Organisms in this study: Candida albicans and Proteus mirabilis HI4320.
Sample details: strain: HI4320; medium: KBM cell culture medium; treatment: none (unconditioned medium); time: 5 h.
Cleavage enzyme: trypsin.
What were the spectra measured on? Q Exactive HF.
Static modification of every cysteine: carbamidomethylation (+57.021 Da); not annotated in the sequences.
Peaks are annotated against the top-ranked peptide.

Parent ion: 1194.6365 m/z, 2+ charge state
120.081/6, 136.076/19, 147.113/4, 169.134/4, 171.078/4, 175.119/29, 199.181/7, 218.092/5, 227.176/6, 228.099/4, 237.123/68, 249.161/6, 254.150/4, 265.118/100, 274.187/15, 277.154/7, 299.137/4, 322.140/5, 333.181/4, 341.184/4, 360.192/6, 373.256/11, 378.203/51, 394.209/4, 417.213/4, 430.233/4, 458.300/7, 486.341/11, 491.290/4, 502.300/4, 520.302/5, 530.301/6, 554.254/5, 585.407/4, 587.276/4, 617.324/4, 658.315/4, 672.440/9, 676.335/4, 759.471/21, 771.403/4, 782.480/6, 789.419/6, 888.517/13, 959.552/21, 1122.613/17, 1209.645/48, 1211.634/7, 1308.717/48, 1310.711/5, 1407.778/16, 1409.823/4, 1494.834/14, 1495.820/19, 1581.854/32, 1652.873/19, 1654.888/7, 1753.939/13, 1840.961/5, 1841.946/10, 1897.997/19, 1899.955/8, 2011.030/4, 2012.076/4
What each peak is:
175.119  y1
274.187  y2
373.256  y3
486.341  y4
585.407  y5
672.440  y6
759.471  y7
888.517  y8
959.552  y9
1122.613  y10
1209.645  y11
1308.717  y12
1407.778  y13
1494.834  y14
1581.854  y15
1652.873  y16
1753.939  y17
1840.961  y18
1897.997  y19
265.118  b2
378.203  b3
491.290  b4
360.192  b3-H2O
530.301  b5-H2O
617.324  b6-H2O
789.419  b8-H2O
237.123  a2
199.181  internal-LL-CO
227.176  internal-LL
249.161  internal-YL-CO
277.154  internal-YL
322.140  internal-SYA
136.076  imm. Y
Leading candidate: TYLLGSTASSVVSYAESSVLVVR
Match confidence: very high
Competing matches: n/a
PTMs: none
Formula: C106H174N26O36
Monoisotopic mass: 2387.2584 Da
Mass error: +0.0 ppm
Backbone bonds with an ion: 21 of 22
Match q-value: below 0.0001
From protein: Universal stress protein F (uspF, B4EVN0)
Location: 122-144
Taxon: Proteus mirabilis
Neutral mass: 2387.258 Da
Residues the ladder does not order: T1-Y2